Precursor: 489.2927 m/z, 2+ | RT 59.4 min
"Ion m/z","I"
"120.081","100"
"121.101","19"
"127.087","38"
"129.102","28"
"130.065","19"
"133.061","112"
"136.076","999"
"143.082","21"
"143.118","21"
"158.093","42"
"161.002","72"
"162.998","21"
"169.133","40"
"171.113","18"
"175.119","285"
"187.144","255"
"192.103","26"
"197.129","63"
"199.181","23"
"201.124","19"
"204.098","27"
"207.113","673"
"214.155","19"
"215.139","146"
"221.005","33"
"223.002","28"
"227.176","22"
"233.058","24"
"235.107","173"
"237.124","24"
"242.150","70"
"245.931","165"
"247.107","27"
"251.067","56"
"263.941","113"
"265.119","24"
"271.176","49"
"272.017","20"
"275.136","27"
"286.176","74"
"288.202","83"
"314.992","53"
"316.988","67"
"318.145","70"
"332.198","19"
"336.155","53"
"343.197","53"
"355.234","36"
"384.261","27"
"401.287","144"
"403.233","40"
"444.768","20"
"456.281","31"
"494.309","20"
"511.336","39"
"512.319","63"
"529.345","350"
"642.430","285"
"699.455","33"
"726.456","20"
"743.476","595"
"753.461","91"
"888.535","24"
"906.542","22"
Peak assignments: y1 175.119, y2 288.202, y3 401.287, y4 529.345, y5 642.430, y6 743.476, y7 906.542, b2 235.107, b3 336.155, y1-NH3 158.093, y2-NH3 271.176, y3-NH3 384.261, y4-H2O 511.336, y4-NH3 512.319, y6-NH3 726.456, y7-H2O 888.535, y7-H2O++ 444.768, b3-H2O 318.145, a2 207.113, int. TL-CO 187.144, int. TL-H2O 197.129, int. LI-CO 199.181, int. LQ-CO 214.155, int. TL 215.139, int. LI 227.176, int. YT-CO 237.124, int. LQ 242.150, int. YT-H2O 247.107, int. YT 265.119, int. TLQ 343.197, int. LQL 355.234, int. TLQL 456.281, Y immonium 136.076
Peptide call: AYTLQLIR [very strong]
Modified residues: none
Precursor mass error: +0.3 ppm
Explained intensity: 77%
Backbone bonds with an ion: 7 of 7
Source protein: Glutamate dehydrogenase (PTSG_06449, F2UFU4)
Taxon: Salpingoeca rosetta
Observed mass: 976.571 Da

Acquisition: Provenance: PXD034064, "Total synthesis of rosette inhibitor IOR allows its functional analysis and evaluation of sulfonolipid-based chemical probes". Digestion of the proteins employed trypsin.